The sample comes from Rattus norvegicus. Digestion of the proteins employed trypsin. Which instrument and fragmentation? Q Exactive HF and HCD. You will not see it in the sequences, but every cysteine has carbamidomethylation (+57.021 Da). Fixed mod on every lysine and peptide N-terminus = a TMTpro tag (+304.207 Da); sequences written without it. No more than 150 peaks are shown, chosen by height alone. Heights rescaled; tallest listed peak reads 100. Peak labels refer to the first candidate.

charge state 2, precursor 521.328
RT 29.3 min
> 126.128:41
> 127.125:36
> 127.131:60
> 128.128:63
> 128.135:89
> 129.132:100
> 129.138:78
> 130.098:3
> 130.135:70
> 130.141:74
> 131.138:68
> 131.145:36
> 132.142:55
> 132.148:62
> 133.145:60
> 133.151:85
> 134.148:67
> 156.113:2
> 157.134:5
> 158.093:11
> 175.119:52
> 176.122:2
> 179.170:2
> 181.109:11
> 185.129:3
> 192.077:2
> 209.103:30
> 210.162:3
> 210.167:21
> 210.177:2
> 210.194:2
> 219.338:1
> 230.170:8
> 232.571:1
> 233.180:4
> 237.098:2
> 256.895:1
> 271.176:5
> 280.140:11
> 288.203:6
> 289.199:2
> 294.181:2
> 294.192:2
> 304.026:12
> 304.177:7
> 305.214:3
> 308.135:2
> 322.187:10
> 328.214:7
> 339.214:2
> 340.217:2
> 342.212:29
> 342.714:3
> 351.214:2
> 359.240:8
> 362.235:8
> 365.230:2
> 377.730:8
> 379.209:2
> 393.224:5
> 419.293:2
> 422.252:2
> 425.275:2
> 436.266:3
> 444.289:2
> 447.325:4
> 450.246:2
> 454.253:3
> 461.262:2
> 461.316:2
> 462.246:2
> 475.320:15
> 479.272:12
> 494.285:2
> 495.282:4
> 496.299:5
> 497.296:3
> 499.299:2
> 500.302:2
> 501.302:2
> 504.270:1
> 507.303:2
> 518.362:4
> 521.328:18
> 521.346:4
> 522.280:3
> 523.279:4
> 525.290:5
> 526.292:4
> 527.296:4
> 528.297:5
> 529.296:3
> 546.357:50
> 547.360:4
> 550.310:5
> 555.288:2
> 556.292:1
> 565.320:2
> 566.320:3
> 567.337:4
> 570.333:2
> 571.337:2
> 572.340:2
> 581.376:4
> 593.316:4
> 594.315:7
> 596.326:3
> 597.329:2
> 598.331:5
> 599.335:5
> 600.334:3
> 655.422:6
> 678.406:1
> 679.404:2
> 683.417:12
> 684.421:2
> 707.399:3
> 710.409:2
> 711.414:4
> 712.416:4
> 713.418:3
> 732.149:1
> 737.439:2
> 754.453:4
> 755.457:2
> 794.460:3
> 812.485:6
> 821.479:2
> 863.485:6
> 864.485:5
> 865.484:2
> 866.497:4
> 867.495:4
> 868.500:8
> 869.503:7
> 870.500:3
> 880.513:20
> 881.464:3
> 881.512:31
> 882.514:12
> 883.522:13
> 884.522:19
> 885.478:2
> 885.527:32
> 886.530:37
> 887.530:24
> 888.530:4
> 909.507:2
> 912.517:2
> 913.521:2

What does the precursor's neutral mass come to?
From (m/z − 1.00728) × 2 we get 1040.641 Da.

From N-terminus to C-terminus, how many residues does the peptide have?
7 residues in total.

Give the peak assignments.
126.128: reporter
127.125: reporter
127.131: reporter
128.128: reporter
128.135: reporter
129.132: reporter
129.138: reporter
130.135: reporter
130.141: reporter
131.138: reporter
131.145: reporter
132.142: reporter
132.148: reporter
133.145: reporter
133.151: reporter
134.148: reporter
158.093: y1-NH3+
175.119: y1+
176.122: y1+ isotope
271.176: y2-NH3+
280.140: int. AHA
288.203: y2+
305.214: cleaved tag
322.187: int. LAH
342.212: b4++
342.714: b4++ isotope
359.240: y3+
362.235: b1+
377.730: b5++
393.224: int. LAHA
447.325: a2+
475.320: b2+
479.272: y4-NH3+
496.299: y4+
518.362: a3+
521.328: p++
546.357: b3+
547.360: b3+ isotope
550.310: y5-NH3+
567.337: y5+
655.422: a4+
683.417: b4+
684.421: b4+ isotope
754.453: b5+
755.457: b5+ isotope

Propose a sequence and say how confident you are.
#1 GLAHAIR | almost certain

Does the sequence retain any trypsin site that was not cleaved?
None.